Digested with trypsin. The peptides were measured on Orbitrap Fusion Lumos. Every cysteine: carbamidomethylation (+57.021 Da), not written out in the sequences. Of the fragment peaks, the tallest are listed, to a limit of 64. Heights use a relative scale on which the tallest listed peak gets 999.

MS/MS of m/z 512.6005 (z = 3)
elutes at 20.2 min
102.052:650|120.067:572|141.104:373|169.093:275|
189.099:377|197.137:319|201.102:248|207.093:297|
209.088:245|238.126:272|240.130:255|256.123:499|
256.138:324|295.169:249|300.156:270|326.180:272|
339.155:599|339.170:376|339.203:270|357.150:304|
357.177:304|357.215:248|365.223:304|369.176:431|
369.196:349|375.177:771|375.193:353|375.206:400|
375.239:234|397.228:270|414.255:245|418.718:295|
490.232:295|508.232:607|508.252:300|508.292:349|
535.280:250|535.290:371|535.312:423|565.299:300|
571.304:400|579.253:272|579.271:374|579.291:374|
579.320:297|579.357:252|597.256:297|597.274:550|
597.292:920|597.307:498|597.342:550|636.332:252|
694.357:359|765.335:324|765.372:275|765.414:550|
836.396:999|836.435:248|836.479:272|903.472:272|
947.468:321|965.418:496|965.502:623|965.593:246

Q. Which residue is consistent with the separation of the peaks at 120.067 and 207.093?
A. The distance between the peaks is 87.026, which fits the residue mass of serine (S), 87.032.

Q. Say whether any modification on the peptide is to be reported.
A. No, none.

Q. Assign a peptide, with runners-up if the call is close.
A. EPVEAAPAAEPVPAST - 99%

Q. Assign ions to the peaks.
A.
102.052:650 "a1+"|120.067:572 "y1+"|141.104:373 "none"|169.093:275 "none"|
189.099:377 "none"|197.137:319 "none"|201.102:248 "none"|207.093:297 "y2+"|
209.088:245 "b2-H2O+"|238.126:272 "none"|240.130:255 "none"|256.123:499 "none"|
256.138:324 "none"|295.169:249 "none"|300.156:270 "internal VEA"|326.180:272 "b3+"|
339.155:599 "none"|339.170:376 "none"|339.203:270 "none"|357.150:304 "none"|
357.177:304 "y4-H2O+"|357.215:248 "none"|365.223:304 "internal PVPA"|369.176:431 "internal EAAP"|
369.196:349 "none"|375.177:771 "none"|375.193:353 "y4+"|375.206:400 "none"|
375.239:234 "none"|397.228:270 "none"|414.255:245 "none"|418.718:295 "none"|
490.232:295 "none"|508.232:607 "b5-H2O+"|508.252:300 "none"|508.292:349 "none"|
535.280:250 "none"|535.290:371 "none"|535.312:423 "none"|565.299:300 "internal PVEAAP"|
571.304:400 "y6+"|579.253:272 "none"|579.271:374 "b6-H2O+"|579.291:374 "none"|
579.320:297 "none"|579.357:252 "none"|597.256:297 "none"|597.274:550 "none"|
597.292:920 "b6+"|597.307:498 "none"|597.342:550 "none"|636.332:252 "none"|
694.357:359 "b7+"|765.335:324 "none"|765.372:275 "b8+"|765.414:550 "none"|
836.396:999 "b9+"|836.435:248 "none"|836.479:272 "none"|903.472:272 "none"|
947.468:321 "b10-H2O+"|965.418:496 "none"|965.502:623 "b10+"|965.593:246 "none"